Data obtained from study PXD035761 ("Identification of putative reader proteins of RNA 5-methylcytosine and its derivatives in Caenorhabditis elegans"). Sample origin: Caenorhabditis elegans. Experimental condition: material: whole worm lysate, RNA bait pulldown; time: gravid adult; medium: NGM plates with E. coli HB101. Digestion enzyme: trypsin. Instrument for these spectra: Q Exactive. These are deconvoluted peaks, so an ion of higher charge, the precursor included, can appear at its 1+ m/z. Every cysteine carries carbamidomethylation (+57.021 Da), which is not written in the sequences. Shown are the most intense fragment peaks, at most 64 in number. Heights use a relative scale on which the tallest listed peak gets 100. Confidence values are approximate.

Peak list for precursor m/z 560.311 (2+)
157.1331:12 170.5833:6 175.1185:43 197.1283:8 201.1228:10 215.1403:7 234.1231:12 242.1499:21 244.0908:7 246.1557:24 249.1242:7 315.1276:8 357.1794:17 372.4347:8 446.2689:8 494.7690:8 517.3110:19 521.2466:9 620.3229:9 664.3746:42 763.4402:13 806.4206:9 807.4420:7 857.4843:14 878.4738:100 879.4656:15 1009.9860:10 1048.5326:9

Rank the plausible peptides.
LQDVFATLGR [99%]

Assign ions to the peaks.
y1 = 175.12 | y4 = 446.27 | y5 = 517.31 | y6 = 664.37 | y7 = 763.44 | y8 = 878.47 | b2 = 242.15 | b3 = 357.18 | y9-H2O(2+) = 494.77 | int(TL-H2O) = 197.13 | int(TL) = 215.14 | int(QD) = 244.09

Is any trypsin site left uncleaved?
No.

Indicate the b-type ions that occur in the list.
b2 and b3.

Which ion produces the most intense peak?
The ion observed at m/z 878.4738 is y8. It represents the last 8 residues (DVFATLGR), charge 1+.